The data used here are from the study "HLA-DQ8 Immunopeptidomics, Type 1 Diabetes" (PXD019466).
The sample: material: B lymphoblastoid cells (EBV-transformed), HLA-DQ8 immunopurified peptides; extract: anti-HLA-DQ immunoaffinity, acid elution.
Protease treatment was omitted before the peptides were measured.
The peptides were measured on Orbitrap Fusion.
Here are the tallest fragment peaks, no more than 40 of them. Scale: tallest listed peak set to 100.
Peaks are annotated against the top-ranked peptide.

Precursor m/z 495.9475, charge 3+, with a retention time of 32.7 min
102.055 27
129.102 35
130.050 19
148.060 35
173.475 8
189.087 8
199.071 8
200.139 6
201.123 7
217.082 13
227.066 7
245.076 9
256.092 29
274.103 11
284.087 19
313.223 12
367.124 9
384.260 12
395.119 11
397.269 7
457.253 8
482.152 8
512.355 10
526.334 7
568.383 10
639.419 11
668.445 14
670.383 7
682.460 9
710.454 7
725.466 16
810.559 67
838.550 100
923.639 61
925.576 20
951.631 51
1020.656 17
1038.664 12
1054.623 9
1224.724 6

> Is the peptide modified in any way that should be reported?
No, none.

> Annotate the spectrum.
{"b9": 838.550, "a9": 810.559, "a10": 923.639, "b10": 951.631, "y1": 148.060, "SEG-H2O internal": 256.092, "imm. E": 102.055, "y1-H2O": 130.050, "b11-H2O": 1020.656, "b8": 725.466, "b7": 668.445, "SE internal": 217.082, "b11": 1038.664, "b4": 384.260, "b3": 313.223, "SEG internal": 274.103, "b5": 512.355, "y2-NH3": 245.076, "SE-CO internal": 189.087, "SE-H2O internal": 199.071, "IS internal": 201.123, "b13": 1224.724, "b2": 200.139}

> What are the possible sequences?
KAIAKGVGIISEGNE
P(correct): 99%
Alternatives: n/a

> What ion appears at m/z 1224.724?
Assignment for m/z 1224.724: b13, i.e. the first 13 residues (KAIAKGVGIISEG), charge 1+.

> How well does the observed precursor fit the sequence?
The m/z should be 495.9472 in theory, so the error is +0.5 ppm.

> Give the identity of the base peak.
m/z 838.550 is identified as b9, representing the first 9 residues (KAIAKGVGI), charge 1+.